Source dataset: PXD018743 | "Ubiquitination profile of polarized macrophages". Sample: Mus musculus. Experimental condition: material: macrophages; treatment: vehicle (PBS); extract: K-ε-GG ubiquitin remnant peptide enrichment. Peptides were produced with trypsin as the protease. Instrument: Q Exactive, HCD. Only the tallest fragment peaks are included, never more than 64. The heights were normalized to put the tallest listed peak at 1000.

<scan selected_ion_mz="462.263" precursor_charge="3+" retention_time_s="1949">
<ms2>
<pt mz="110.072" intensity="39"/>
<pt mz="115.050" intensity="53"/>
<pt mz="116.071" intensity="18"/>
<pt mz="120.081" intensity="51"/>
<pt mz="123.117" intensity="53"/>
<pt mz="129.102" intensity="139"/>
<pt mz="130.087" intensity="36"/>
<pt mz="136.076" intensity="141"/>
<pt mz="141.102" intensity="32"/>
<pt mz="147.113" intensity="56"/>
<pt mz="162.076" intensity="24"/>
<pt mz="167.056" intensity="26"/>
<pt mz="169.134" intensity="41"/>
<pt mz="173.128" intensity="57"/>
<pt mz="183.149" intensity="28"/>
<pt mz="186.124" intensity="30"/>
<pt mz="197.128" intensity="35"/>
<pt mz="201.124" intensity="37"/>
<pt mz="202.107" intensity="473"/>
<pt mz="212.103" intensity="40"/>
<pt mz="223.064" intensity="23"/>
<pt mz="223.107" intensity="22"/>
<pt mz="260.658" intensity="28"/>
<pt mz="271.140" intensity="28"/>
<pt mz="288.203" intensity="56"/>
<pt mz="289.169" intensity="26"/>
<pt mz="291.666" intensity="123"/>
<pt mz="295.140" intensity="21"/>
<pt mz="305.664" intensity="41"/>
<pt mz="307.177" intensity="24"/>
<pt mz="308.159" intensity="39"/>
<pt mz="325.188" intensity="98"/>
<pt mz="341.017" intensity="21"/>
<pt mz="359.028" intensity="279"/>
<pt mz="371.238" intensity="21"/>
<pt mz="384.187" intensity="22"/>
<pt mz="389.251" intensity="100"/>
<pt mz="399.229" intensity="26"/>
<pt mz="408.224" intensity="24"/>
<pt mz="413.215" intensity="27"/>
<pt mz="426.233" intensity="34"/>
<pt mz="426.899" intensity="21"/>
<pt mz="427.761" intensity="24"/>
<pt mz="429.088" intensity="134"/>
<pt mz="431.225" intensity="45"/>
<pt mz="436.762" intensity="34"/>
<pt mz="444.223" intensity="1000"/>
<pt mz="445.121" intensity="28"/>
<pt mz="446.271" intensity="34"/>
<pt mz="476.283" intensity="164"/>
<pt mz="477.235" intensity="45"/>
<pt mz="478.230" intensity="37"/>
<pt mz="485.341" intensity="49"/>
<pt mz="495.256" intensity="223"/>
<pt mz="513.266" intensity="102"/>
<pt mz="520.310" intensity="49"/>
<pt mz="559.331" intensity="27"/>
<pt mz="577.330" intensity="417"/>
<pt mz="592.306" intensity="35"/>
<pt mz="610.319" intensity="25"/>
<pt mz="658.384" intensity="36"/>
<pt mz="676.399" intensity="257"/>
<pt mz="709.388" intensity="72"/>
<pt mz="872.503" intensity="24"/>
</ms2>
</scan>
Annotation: y1-18 129.102 | y1-17 130.087 | y1 147.113 | b2 212.103 | y4^2+ 289.169 | b3-18 307.177 | b3-17 308.159 | b3 325.188 | y2-18 371.238 | y2 389.251 | b4-18 408.224 | int TSK(gg)-18 413.215 | b4 426.233 | y7-18^2+ 427.761 | int TSK(gg) 431.225 | y7^2+ 436.762 | y3 476.283 | b5-18 495.256 | b5 513.266 | y4 577.330 | b6-18 592.306 | b6 610.319 | y5-18 658.384 | y5 676.399 | b7 709.388
What it could be: {"NPITSPVVTSK(gg)K": 0.99}
Modifications: a diglycine remnant of ubiquitin on K11
Calculated mass: 1383.7722 Da
Explained intensity: 39%
Bond coverage: 10 of 11
From protein: 3-hydroxy-3-methylglutaryl-coenzyme A reductase (Hmgcr, Q01237)
Residues: 352-363
Protein's organism: Mus musculus
Measured neutral mass: 1383.767 Da
Order taken from the database: N1-P2